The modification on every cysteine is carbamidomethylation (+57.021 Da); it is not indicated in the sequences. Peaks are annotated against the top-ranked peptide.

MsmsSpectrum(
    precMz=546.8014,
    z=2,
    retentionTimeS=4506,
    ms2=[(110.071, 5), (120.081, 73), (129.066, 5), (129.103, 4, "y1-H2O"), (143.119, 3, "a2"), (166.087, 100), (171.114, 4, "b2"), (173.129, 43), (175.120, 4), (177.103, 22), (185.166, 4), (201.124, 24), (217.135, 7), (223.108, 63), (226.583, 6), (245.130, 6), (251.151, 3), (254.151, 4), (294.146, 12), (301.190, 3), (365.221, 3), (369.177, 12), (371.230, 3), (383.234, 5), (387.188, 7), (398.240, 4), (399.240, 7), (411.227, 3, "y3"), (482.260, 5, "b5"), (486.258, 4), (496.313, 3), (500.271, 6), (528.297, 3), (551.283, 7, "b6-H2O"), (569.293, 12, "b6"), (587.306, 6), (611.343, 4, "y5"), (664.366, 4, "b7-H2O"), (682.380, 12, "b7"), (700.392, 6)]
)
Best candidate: GIVPDSITYK
Reliability: 0.90
Could also be: none in contention
Modifications: none
Formula: C50H81N11O16
Calculated mass: 1091.5863 Da
Matched intensity: 12%

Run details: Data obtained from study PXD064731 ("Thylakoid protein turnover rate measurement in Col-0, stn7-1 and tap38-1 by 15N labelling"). The biological material was derived from Arabidopsis thaliana. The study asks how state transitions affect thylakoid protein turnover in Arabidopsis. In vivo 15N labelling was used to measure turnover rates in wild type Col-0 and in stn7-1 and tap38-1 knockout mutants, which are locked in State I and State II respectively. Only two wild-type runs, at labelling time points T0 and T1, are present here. Experimental condition: strain: Col-0; genotype: wild type; treatment: 15N metabolic labelling. Proteolysis: trypsin. How were the spectra acquired? On Orbitrap Exploris 240, using HCD.